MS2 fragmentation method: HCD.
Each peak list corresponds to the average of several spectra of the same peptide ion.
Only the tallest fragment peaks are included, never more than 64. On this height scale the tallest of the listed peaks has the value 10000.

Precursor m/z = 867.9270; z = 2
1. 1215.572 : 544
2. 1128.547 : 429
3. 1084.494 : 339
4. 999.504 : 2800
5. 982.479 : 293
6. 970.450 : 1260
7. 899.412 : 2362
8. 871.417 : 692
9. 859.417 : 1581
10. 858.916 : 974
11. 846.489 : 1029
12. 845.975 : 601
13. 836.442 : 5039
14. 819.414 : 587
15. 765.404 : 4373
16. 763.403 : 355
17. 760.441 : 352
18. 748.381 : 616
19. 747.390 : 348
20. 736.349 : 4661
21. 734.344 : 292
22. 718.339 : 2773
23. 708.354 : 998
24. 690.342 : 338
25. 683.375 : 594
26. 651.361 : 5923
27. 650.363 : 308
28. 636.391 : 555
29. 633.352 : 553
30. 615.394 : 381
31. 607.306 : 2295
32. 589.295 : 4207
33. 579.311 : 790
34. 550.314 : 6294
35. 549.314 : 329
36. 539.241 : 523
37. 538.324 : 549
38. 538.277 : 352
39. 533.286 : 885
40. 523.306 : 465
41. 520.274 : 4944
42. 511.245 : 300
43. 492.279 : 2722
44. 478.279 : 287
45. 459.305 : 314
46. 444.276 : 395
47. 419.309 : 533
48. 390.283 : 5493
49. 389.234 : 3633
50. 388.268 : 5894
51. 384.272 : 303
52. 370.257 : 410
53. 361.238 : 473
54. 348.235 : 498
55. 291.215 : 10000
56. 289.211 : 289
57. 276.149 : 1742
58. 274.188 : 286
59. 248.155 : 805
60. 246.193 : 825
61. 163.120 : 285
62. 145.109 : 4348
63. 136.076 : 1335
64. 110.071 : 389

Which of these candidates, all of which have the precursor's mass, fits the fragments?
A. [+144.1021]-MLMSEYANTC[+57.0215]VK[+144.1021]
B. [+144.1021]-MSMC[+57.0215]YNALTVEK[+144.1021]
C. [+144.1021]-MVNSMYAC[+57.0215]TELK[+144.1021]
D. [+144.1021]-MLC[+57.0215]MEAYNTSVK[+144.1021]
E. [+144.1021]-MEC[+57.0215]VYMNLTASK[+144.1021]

A
The counts of b and y ions that match are 17 for A, 2 for B, 2 for C, 4 for D and 4 for E.

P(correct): 0.99
Fragment ions: 136.076: imm(Y); 145.109: cleaved tag; 248.155: a1; 274.188: y1-NH3; 276.149: b1; 291.215: y1; 361.238: a2; 389.234: b2; 390.283: y2; 492.279: a3; 520.274: b3; 533.286: y3-NH3; 550.314: y3; 579.311: a4; 589.295: b4-H2O; 607.306: b4; 633.352: y4-H2O; 651.361: y4; 708.354: a5; 718.339: b5-H2O; 736.349: b5; 747.390: y5-H2O; 748.381: y5-NH3; 765.404: y5; 819.414: y6-NH3; 836.442: y6; 858.916: precursor-H2O++; 859.417: precursor-NH3++; 871.417: a6; 899.412: b6; 970.450: b7; 982.479: y7-NH3; 999.504: y7; 1084.494: b8; 1128.547: y8; 1215.572: y9